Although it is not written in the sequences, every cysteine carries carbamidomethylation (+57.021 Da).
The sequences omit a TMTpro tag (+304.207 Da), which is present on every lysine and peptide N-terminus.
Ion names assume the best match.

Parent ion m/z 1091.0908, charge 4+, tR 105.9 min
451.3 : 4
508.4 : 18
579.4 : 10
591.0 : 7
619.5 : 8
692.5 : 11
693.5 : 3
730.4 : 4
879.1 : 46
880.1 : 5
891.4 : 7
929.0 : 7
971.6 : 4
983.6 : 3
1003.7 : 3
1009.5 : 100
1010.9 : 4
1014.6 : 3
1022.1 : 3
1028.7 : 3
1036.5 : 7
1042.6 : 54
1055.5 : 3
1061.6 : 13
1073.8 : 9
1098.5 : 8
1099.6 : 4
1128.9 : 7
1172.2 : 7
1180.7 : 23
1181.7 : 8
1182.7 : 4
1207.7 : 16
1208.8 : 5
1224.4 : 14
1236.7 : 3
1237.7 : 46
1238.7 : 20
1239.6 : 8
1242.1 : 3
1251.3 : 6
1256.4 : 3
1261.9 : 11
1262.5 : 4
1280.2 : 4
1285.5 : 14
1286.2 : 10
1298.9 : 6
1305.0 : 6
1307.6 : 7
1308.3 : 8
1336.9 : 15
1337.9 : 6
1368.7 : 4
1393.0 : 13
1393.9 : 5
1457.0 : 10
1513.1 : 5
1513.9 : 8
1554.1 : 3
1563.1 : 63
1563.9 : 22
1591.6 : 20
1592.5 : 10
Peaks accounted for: y1 (451.3) | y2 (508.4) | y3 (579.4) | y8^2 (591.0) | y9^2 (619.5) | y4 (692.5) | y4 13C (693.5) | b9^2 (879.1) | b5 (983.6) | b6 (1098.5) | b6 13C (1099.6) | b15^2 (1172.2) | y8 (1180.7) | y8 13C (1181.7) | b16^2 or y29^3 (1207.7) | y9 (1237.7) | y9 13C (1238.7) | b17-H2O^2 (1242.1) | b17^2 (1251.3) | y10 (1336.9) | y10 13C (1337.9) | b20^2 (1393.0) | b21^2 (1457.0) | b23^2 (1563.1) | b24^2 (1591.6)
Peptide call: FCEELDPEKPSDSLSASLGLQLVGPYDILAGK, probability 99%
Modified residues: only the fixed ones
Molecular formula: C177[13C]21H317N39[15N]6O61S
Precursor error: +0.2 ppm
Bonds covered: 14 of 31
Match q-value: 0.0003
From protein: Histone PARylation factor 1 (HPF1, Q9NWY4)
Organism: Homo sapiens
Residues the ladder does not order: F1-L5, P7-K9, P10-S15, A16-S17, L18-L20, P25-I28

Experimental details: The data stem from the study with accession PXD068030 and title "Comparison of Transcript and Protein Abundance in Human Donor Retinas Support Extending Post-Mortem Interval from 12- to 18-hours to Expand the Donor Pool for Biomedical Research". The biological material was derived from Homo sapiens. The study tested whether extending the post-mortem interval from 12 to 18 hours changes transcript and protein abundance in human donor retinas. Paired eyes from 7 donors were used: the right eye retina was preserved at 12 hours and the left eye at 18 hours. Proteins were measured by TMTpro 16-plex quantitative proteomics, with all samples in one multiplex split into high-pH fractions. The sample: material: retina (macular punch inferior to fovea); mixed in multiplex: post-mortem interval 12 h and 18 h, 7 donors; fraction: high pH fraction 32% acetonitrile. The peptides come from proteins digested with trypsin. Acquired on Orbitrap Eclipse with CID. Fragments were measured at unit resolution, so match them within 0.5 m/z.